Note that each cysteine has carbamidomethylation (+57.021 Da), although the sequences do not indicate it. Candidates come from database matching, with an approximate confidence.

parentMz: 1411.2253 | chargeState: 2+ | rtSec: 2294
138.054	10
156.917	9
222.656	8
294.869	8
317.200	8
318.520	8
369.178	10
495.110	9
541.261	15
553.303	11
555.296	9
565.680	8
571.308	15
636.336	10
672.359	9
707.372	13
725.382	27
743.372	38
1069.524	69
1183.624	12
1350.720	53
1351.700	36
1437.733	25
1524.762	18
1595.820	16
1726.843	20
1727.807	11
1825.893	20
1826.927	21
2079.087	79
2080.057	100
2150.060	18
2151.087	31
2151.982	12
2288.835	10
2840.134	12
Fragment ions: b6-18 at 541.261, internal PGVVMA at 555.296, internal PTSTIA at 571.308, b7 at 672.359, b8-18 at 725.382, y7 at 743.372, y10 at 1069.524, y13 at 1350.720, y28-18^2+ at 1351.700, y14 at 1437.733, y15 at 1524.762, y16 at 1595.820, y17 at 1726.843, y18 at 1825.893, b22 at 2079.087, y22 at 2150.060
Proposed peptide: TAPTSTIAPGVVMASSPALPTQPAEEAAR (high, 90%)
Mass error: +1.2 ppm; Explained intensity: 59%; Neutral mass: 2820.436 Da; Order not shown by the fragments: T1-I7, A8-V11, P17-L19, P20-Q22, P23-R29

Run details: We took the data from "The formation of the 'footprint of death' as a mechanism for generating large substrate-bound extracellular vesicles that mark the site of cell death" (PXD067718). organism=Homo sapiens. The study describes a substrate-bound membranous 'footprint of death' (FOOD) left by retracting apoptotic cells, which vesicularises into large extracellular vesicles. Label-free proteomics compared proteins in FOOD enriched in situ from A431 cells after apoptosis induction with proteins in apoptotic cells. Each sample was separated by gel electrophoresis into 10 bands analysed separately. Enzyme: trypsin. The peptide ions were fragmented by HCD; the mass spectrometer was Orbitrap Eclipse.